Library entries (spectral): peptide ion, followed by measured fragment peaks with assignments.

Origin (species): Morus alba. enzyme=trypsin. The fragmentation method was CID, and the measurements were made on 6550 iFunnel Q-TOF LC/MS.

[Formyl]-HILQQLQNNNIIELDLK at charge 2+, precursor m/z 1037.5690
120.079/0.36
147.112/0.46 = y1
166.063/0.22 = b1
175.118/0.31
186.071/0.34
204.084/0.34
223.156/0.31
246.174/0.35
251.150/0.41 = a2
260.188/0.25
279.145/0.68 = b2
364.223/0.27
371.215/0.28
375.221/0.28 = y3
387.204/0.28
392.230/0.78 = b3
429.282/0.24
472.189/0.28
484.267/0.30
492.289/0.48 = a4
520.282/1.00 = b4
537.310/0.31
541.764/0.25
567.225/0.23
616.811/0.23
617.348/0.34 = y5
619.255/0.39
630.409/0.23
632.838/0.24
638.717/0.29
648.351/0.36 = b5
663.858/0.24 = b11-H2O++
716.336/0.34
730.419/0.26
747.456/0.30
761.436/0.52 = b6
762.427/0.28
778.458/0.29
785.392/0.23 = b13-NH3++
839.316/0.53
863.387/0.25
882.113/0.23
898.489/0.28 = y15++
911.255/0.28
917.898/0.38
940.310/0.23
965.407/0.28
987.515/0.23
994.317/0.27
1003.528/0.54 = b8
1018.399/0.34
1027.054/0.34
1028.552/0.39 = p-H2O++
1029.050/0.84 = p-NH3++
1071.607/0.44 = y9
1182.448/0.37
1309.617/0.34
1344.701/0.38 = b11
1426.787/0.47 = y12
1442.744/0.25
1457.784/0.28 = b12
1554.849/0.25 = y13
1586.829/0.35 = b13
1683.879/0.29
Estimated confidence: 0.85